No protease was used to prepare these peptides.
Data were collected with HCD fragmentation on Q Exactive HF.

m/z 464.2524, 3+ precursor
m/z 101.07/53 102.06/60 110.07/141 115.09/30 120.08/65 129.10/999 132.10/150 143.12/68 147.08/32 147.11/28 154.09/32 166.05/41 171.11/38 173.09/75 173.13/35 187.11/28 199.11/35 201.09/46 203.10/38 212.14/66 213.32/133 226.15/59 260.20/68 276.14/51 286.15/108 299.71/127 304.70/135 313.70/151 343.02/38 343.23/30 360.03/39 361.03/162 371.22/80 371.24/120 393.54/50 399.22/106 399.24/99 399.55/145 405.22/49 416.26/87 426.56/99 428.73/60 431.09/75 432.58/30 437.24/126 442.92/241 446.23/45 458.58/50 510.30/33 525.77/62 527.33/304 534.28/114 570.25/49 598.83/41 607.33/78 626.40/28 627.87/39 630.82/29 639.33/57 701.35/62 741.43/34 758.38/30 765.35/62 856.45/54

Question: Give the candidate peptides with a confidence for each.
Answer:
1) RELKVDDQM(+15.99)KL (99%)

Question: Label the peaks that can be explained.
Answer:
101.07: imm Q
102.06: imm E
132.10: y_1
260.20: y_2
286.15: b_2
304.70: b_5-H2O^2
313.70: b_5^2
343.23: y_3-CH4SO
371.22: b_6^2
371.24: a_3
399.24: b_3
428.73: b_7^2
442.92: precursor-CH4SO^3
458.58: precursor-NH3^3
510.30: b_4-NH3
527.33: b_4
626.40: b_5
701.35: y_6-CH4SO
741.43: b_6
765.35: y_6
856.45: b_7